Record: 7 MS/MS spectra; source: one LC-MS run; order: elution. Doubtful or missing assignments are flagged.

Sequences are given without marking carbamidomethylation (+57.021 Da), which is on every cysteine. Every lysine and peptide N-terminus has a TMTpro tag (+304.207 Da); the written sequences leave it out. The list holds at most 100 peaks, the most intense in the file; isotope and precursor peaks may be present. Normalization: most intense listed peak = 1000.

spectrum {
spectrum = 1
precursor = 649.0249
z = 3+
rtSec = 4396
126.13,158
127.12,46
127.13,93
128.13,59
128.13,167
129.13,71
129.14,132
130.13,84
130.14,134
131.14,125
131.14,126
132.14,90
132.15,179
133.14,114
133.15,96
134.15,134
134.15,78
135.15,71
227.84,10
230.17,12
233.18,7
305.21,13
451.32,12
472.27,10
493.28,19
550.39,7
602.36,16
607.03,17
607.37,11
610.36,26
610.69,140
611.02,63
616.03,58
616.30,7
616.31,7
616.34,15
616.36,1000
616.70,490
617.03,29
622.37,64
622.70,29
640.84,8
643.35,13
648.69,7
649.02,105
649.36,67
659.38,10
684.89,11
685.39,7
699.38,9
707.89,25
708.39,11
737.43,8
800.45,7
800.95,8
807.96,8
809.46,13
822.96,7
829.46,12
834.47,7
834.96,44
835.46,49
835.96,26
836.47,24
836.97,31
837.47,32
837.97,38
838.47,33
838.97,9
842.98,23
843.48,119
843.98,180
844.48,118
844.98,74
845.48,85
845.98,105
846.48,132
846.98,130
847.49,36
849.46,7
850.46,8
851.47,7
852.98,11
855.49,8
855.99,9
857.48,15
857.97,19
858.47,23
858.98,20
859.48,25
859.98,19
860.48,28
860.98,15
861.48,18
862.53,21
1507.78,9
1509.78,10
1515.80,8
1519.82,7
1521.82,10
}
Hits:
#1 S[Phospho]RGQNRPTNVK | 90%
Fragment matches: 126.13 tag reporter, 127.12 tag reporter, 127.13 tag reporter, 128.13 tag reporter, 128.13 tag reporter, 129.13 tag reporter, 129.14 tag reporter, 130.13 tag reporter, 130.14 tag reporter, 131.14 tag reporter, 131.14 tag reporter, 132.14 tag reporter, 132.15 tag reporter, 133.14 tag reporter, 133.15 tag reporter, 134.15 tag reporter, 134.15 tag reporter, 135.15 tag reporter, 305.21 whole tag, 451.32 y1, 493.28 b6-98(2+), 550.39 y2, 616.36 precursor-98(3+), 616.70 precursor-98(3+) M+1, 617.03 precursor-98(3+) M+2, 622.37 y8-17(2+), 643.35 precursor-17(3+), 649.02 precursor(3+), 649.36 precursor(3+) M+1, 659.38 y9(2+), 737.43 y10(2+), 829.46 b5-98, 862.53 y5

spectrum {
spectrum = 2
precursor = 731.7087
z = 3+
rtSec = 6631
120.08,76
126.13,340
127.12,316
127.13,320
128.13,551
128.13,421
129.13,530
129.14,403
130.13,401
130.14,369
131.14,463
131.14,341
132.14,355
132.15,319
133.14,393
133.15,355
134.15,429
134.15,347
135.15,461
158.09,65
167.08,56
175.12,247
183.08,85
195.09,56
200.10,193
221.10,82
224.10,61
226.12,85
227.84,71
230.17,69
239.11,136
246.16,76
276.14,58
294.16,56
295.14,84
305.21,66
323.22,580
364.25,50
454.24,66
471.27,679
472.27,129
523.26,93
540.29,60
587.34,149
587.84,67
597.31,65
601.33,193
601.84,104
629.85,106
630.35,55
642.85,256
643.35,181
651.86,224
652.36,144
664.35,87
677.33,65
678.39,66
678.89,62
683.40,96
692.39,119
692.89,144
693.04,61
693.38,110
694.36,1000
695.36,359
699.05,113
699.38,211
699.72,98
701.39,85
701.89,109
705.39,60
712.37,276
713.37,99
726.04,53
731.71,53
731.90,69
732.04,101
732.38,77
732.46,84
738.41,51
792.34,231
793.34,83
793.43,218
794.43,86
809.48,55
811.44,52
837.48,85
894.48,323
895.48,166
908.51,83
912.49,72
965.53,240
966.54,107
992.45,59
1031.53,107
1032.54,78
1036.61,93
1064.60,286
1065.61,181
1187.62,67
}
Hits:
#1 AQFSVAGVHTVPGS[Phospho]PQAR | 99%
Fragment matches: 120.08 immonium F, 126.13 tag reporter, 127.12 tag reporter, 127.13 tag reporter, 128.13 tag reporter, 128.13 tag reporter, 129.13 tag reporter, 129.14 tag reporter, 130.13 tag reporter, 130.14 tag reporter, 131.14 tag reporter, 131.14 tag reporter, 132.14 tag reporter, 132.15 tag reporter, 133.14 tag reporter, 133.15 tag reporter, 134.15 tag reporter, 134.15 tag reporter, 135.15 tag reporter, 158.09 y1-17, 175.12 y1, 200.10 int(QA), 221.10 int(HT-18), 226.12 int(PQ), 239.11 int(HT), 246.16 y2, 294.16 int(GVH), 305.21 whole tag, 454.24 y4-17, 471.27 y4, 472.27 y4 M+1, 540.29 y5-98, 597.31 y6-98, 601.33 b9(2+), 601.84 b9(2+) M+1, 642.85 b10-18(2+), 643.35 b10-18(2+) M+1, 651.86 b10(2+), 652.36 b10(2+) M+1, 692.39 b11-18(2+), 692.89 b11-18(2+) M+1, 694.36 y7-98, 695.36 y7-98 M+1, 699.05 precursor-98(3+), 699.38 precursor-98(3+) M+1, 699.72 precursor-98(3+) M+2, 701.39 b11(2+), 701.89 b11(2+) M+1, 726.04 precursor-17(3+), 731.71 precursor(3+), 732.04 precursor(3+) M+1, 732.38 precursor(3+) M+2, 738.41 b4, 792.34 y7, 793.34 y7 M+1, 793.43 y8-98, 794.43 y8-98 M+1, 809.48 a5, 837.48 b5, 894.48 y9-98, 895.48 y9-98 M+1, 908.51 b6, 965.53 b7, 966.54 b7 M+1, 992.45 y9, 1031.53 y10-98, 1032.54 y10-98 M+1, 1036.61 a8, 1064.60 b8, 1065.61 b8 M+1, 1187.62 y12-98

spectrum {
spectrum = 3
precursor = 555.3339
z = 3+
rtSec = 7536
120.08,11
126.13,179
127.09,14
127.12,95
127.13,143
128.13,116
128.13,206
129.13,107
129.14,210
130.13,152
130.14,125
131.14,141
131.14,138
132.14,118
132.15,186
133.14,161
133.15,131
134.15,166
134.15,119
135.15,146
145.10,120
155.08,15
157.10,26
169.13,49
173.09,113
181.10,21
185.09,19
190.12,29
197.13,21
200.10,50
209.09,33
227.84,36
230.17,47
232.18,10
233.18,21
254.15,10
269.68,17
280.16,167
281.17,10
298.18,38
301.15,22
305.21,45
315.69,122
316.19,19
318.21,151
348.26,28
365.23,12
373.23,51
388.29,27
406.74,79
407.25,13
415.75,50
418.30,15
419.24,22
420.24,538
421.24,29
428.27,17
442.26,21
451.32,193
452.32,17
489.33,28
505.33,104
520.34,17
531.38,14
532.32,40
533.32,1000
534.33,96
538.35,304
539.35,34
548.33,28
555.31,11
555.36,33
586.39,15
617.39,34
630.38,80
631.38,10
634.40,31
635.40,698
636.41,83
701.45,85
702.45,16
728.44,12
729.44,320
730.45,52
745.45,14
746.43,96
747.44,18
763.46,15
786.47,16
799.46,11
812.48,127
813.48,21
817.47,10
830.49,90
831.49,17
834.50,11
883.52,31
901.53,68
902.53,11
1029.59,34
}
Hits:
#1 DIPVTAQPSK | 99%
Fragment matches: 126.13 tag reporter, 127.12 tag reporter, 127.13 tag reporter, 128.13 tag reporter, 128.13 tag reporter, 129.13 tag reporter, 129.14 tag reporter, 130.13 tag reporter, 130.14 tag reporter, 131.14 tag reporter, 131.14 tag reporter, 132.14 tag reporter, 132.15 tag reporter, 133.14 tag reporter, 133.15 tag reporter, 134.15 tag reporter, 134.15 tag reporter, 135.15 tag reporter, 145.10 int(TA-28), 155.08 int(TA-18), 157.10 int(PS-28), 169.13 int(PV-28), 173.09 int(TA), 185.09 int(PS), 197.13 int(PV), 200.10 int(AQ), 269.68 y2(2+), 280.16 int(PVT-18), 281.17 int(PVT-18) M+1, 298.18 int(PVT), 301.15 int(TAQ), 305.21 whole tag, 318.21 y3(2+), 373.23 y4-18(2+), 420.24 b1, 421.24 b1 M+1, 451.32 y1, 452.32 y1 M+1, 505.33 a2, 520.34 y2-18, 533.32 b2, 534.33 b2 M+1, 538.35 y2, 539.35 y2 M+1, 617.39 y3-18, 630.38 b3, 631.38 b3 M+1, 635.40 y3, 636.41 y3 M+1, 701.45 a4, 702.45 a4 M+1, 729.44 b4, 730.45 b4 M+1, 745.45 y4-18, 746.43 y4-17, 747.44 y4-17 M+1, 763.46 y4, 812.48 b5-18, 813.48 b5-18 M+1, 817.47 y5-17, 830.49 b5, 831.49 b5 M+1, 834.50 y5, 883.52 b6-18, 901.53 b6, 902.53 b6 M+1, 1029.59 b7

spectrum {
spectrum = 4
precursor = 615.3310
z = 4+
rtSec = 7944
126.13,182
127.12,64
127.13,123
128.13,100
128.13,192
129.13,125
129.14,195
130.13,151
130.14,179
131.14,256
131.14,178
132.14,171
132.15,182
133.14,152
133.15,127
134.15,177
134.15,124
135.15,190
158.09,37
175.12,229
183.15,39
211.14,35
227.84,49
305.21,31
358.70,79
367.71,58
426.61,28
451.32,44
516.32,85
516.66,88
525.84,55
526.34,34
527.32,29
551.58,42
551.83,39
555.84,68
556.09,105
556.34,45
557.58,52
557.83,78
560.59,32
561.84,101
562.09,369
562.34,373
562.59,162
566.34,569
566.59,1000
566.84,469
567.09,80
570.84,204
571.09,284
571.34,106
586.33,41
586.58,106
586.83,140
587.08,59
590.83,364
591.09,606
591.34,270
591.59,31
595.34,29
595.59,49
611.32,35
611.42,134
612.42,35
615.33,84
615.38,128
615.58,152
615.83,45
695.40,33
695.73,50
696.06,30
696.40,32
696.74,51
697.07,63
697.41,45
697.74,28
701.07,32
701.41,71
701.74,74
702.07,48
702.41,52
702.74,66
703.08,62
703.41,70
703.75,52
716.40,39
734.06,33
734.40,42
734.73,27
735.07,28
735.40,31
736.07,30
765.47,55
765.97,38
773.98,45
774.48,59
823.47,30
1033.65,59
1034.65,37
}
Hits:
#1 RAS[Phospho]DSLS[Phospho]ARPSVRPLLLR | 80%
#2 RAS[Phospho]DS[Phospho]LSARPSVRPLLLR | 5%
The site of the modification is ambiguous.
Fragment matches, assuming the first: 126.13 tag reporter, 127.12 tag reporter, 127.13 tag reporter, 128.13 tag reporter, 128.13 tag reporter, 129.13 tag reporter, 129.14 tag reporter, 130.13 tag reporter, 130.14 tag reporter, 131.14 tag reporter, 131.14 tag reporter, 132.14 tag reporter, 132.15 tag reporter, 133.14 tag reporter, 133.15 tag reporter, 134.15 tag reporter, 134.15 tag reporter, 135.15 tag reporter, 158.09 y1-17, 175.12 y1, 305.21 whole tag, 358.70 b4-98(2+), 426.61 y11(3+), 525.84 y9(2+), 526.34 y9(2+) M+1, 590.83 precursor-98(4+), 591.09 precursor-98(4+) M+1, 591.34 precursor-98(4+) M+2, 591.59 precursor-98(4+) M+3, 611.42 y5, 612.42 y5 M+1, 615.33 precursor(4+), 615.58 precursor(4+) M+1, 615.83 precursor(4+) M+2, 716.40 b4-98, 773.98 y14-98(2+), 774.48 y14-98(2+) M+1, 1033.65 y9-17, 1034.65 y9-17 M+1

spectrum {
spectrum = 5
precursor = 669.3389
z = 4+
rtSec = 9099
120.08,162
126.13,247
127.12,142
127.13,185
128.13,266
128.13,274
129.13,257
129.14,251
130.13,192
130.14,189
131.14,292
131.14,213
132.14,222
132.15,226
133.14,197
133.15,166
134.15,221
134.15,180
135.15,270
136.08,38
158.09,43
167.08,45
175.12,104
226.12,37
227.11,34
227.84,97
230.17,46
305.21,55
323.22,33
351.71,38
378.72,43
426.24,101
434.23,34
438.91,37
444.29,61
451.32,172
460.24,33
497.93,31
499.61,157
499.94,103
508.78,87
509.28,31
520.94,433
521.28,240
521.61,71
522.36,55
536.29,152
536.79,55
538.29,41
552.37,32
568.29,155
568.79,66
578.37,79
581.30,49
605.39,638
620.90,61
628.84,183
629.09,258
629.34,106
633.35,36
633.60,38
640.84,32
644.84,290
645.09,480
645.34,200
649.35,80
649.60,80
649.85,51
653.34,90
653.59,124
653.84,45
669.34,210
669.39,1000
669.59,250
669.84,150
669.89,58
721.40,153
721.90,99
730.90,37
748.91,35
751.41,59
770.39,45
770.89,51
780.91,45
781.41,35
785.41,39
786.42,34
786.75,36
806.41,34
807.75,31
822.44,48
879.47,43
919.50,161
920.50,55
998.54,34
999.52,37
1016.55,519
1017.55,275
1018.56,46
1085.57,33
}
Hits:
#1 RPM[Oxidation]DSLDSRLS[Phospho]PPAGLFTSAR | 90%
#2 RPM[Oxidation]DSLDS[Phospho]RLSPPAGLFTSAR | 10%
The site of the modification is ambiguous.
Fragment matches, assuming the first: 120.08 immonium F, 126.13 tag reporter, 127.12 tag reporter, 127.13 tag reporter, 128.13 tag reporter, 128.13 tag reporter, 129.13 tag reporter, 129.14 tag reporter, 130.13 tag reporter, 130.14 tag reporter, 131.14 tag reporter, 131.14 tag reporter, 132.14 tag reporter, 132.15 tag reporter, 133.14 tag reporter, 133.15 tag reporter, 134.15 tag reporter, 134.15 tag reporter, 135.15 tag reporter, 158.09 y1-17, 175.12 y1, 226.12 int(PAG), 305.21 whole tag, 434.23 y4, 460.24 b9(3+), 497.93 b10(3+), 508.78 y10(2+), 509.28 y10(2+) M+1, 568.29 b7(2+), 568.79 b7(2+) M+1, 581.30 y5, 644.84 precursor-98(4+), 645.09 precursor-98(4+) M+1, 645.34 precursor-98(4+) M+2, 653.34 precursor-64(4+), 653.59 precursor-64(4+) M+1, 653.84 precursor-64(4+) M+2, 669.34 precursor(4+), 669.59 precursor(4+) M+1, 669.84 precursor(4+) M+2, 721.40 y14-98(2+), 721.90 y14-98(2+) M+1, 751.41 y7, 770.39 y14(2+), 770.89 y14(2+) M+1, 780.91 b11-98(2+), 781.41 b11-98(2+) M+1, 822.44 y8, 919.50 y9, 920.50 y9 M+1, 998.54 y10-18, 999.52 y10-17, 1016.55 y10, 1017.55 y10 M+1, 1018.56 y10 M+2, 1085.57 y11-98

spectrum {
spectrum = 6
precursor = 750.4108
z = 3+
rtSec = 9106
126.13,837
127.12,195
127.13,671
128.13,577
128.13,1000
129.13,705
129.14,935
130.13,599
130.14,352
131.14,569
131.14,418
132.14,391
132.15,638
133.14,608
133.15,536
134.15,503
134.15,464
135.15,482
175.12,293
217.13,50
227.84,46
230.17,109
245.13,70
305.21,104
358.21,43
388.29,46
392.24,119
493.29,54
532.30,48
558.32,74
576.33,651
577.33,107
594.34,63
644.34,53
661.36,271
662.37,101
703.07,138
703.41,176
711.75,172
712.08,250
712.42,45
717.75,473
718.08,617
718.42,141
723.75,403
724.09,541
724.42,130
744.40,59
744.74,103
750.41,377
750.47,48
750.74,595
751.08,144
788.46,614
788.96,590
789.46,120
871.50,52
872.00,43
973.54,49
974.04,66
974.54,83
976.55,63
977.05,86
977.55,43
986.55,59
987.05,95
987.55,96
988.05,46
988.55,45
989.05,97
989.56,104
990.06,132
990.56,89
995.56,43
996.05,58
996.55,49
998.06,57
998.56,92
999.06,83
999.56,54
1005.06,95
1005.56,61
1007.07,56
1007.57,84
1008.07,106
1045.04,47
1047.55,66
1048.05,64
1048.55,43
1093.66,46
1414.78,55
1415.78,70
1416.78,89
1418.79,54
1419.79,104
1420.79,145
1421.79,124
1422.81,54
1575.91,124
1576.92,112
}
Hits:
#1 STT[Phospho]PGGTGIKPFLER | 99%
Fragment matches: 126.13 tag reporter, 127.12 tag reporter, 127.13 tag reporter, 128.13 tag reporter, 128.13 tag reporter, 129.13 tag reporter, 129.14 tag reporter, 130.13 tag reporter, 130.14 tag reporter, 131.14 tag reporter, 131.14 tag reporter, 132.14 tag reporter, 132.15 tag reporter, 133.14 tag reporter, 133.15 tag reporter, 134.15 tag reporter, 134.15 tag reporter, 135.15 tag reporter, 175.12 y1, 217.13 int(PF-28), 245.13 int(PF), 305.21 whole tag, 358.21 int(PFL), 392.24 b1, 493.29 b2, 576.33 b3-98, 577.33 b3-98 M+1, 644.34 y5-17, 661.36 y5, 662.37 y5 M+1, 717.75 precursor-98(3+), 718.08 precursor-98(3+) M+1, 718.42 precursor-98(3+) M+2, 744.40 precursor-18(3+), 744.74 precursor-17(3+), 750.41 precursor(3+), 750.74 precursor(3+) M+1, 751.08 precursor(3+) M+2, 788.46 y12(2+), 788.96 y12(2+) M+1, 789.46 y12(2+) M+2, 1093.66 y6, 1575.91 y12, 1576.92 y12 M+1

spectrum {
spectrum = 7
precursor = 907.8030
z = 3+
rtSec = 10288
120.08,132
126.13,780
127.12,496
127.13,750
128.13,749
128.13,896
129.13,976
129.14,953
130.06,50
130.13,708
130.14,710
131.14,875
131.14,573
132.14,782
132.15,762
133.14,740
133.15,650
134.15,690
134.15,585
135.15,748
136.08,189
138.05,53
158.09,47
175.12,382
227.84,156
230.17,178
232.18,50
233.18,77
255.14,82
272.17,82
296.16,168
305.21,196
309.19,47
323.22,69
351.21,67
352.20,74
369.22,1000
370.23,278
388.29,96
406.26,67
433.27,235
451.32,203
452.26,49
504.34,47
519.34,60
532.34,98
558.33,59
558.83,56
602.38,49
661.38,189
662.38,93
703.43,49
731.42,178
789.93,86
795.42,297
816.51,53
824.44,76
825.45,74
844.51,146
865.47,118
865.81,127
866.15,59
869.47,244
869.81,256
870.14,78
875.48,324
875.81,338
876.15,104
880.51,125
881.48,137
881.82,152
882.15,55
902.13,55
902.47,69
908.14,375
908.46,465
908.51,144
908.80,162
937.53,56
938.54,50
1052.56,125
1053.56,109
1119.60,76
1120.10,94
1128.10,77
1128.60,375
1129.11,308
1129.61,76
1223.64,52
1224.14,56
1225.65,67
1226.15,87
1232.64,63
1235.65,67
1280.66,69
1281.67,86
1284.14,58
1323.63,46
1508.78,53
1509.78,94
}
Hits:
#1 QVEYLDLDLDSGKST[Phospho]PPR | 90%
Fragment matches: 126.13 tag reporter, 127.12 tag reporter, 127.13 tag reporter, 128.13 tag reporter, 128.13 tag reporter, 129.13 tag reporter, 129.14 tag reporter, 130.13 tag reporter, 130.14 tag reporter, 131.14 tag reporter, 131.14 tag reporter, 132.14 tag reporter, 132.15 tag reporter, 133.14 tag reporter, 133.15 tag reporter, 134.15 tag reporter, 134.15 tag reporter, 135.15 tag reporter, 136.08 immonium Y, 158.09 y1-17, 175.12 y1, 255.14 y2-17, 272.17 y2, 305.21 whole tag, 351.21 y3-18, 352.20 y3-17, 369.22 y3, 370.23 y3 M+1, 433.27 b1, 452.26 y4-98, 504.34 a2, 532.34 b2, 558.33 y8-98(2+), 558.83 y8-98(2+) M+1, 661.38 b3, 662.38 b3 M+1, 824.44 b4, 825.45 b4 M+1, 902.13 precursor-17(3+), 902.47 precursor-17(3+) M+1, 937.53 b5, 938.54 b5 M+1, 1052.56 b6, 1053.56 b6 M+1, 1128.10 b15-98(2+), 1280.66 b8, 1281.67 b8 M+1, 1508.78 b10, 1509.78 b10 M+1

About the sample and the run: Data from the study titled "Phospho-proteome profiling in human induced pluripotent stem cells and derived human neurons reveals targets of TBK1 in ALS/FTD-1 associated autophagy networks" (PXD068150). In terms of species, the sample is from Homo sapiens. Sample conditions: method: TMTpro 18-plex, Orbitrap HCD MS2. The sample was digested using trypsin. Fragmented using HCD.